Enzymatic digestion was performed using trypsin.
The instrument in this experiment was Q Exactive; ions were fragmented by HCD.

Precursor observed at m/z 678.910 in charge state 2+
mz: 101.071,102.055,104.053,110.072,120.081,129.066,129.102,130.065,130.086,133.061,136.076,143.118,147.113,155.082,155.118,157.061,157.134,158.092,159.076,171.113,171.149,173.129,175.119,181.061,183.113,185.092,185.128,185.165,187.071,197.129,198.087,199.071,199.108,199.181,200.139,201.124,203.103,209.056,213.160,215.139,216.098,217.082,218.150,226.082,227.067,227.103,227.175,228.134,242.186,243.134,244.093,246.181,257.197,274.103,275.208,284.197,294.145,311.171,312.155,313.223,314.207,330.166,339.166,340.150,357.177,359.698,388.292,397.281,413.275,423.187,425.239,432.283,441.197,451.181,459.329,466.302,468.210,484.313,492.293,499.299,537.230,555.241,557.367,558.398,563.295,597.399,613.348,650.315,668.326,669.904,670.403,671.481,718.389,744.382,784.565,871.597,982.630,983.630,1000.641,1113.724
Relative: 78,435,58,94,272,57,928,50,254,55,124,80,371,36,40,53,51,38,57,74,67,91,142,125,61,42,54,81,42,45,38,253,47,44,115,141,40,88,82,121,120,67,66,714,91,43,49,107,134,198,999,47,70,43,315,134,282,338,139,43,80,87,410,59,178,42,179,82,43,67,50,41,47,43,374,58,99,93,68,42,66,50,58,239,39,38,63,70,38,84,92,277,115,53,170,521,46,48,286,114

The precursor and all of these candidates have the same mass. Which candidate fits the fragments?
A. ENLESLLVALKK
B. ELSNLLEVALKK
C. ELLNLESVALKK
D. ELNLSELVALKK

A; ENLESLLVALKK. Tally of matched b and y ions: 13 for A, 7 for B, 6 for C and 9 for D.

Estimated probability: 0.99
Matched peaks:
- 147.113: y(1)
- 275.208: y(2)
- 388.292: y(3)
- 459.329: y(4)
- 558.398: y(5)
- 671.481: y(6)
- 784.565: y(7)
- 871.597: y(8)
- 1000.641: y(9)
- 1113.724: y(10)
- 557.367: y(10)^2
- 244.093: b(2)
- 357.177: b(3)
- 129.102: y(1)-H2O
- 130.086: y(1)-NH3
- 257.197: y(2)-H2O
- 982.630: y(9)-H2O
- 226.082: b(2)-H2O
- 227.067: b(2)-NH3
- 339.166: b(3)-H2O
- 340.150: b(3)-NH3
- 468.210: b(4)-H2O
- 555.241: b(5)-H2O
- 668.326: b(6)-H2O
- 102.055: a(1)
- 216.098: a(2)
- 669.904: precursor-H2O^2
- 143.118: int. VA-CO
- 157.134: int. AL-CO
- 171.113: int. VA
- 173.129: int. SL-CO
- 183.113: int. SL-H2O
- 185.128: int. AL
- 185.165: int. LV-CO
- 199.071: int. ES-H2O
- 199.181: int. LL-CO
- 200.139: int. NL-CO
- 201.124: int. SL
- 213.160: int. LV
- 215.139: int. LE-CO
- 217.082: int. ES
- 227.175: int. LL
- 228.134: int. NL
- 242.186: int. LK
- 243.134: int. LE
- 284.197: int. LVA
- 312.155: int. LES-H2O
- 313.223: int. ALK
- 314.207: int. SLL
- 330.166: int. LES
- 397.281: int. LLVA
- 413.275: int. SLLV
- 670.403: precursor-H2O^2+i
- 983.630: y(9)-H2O+i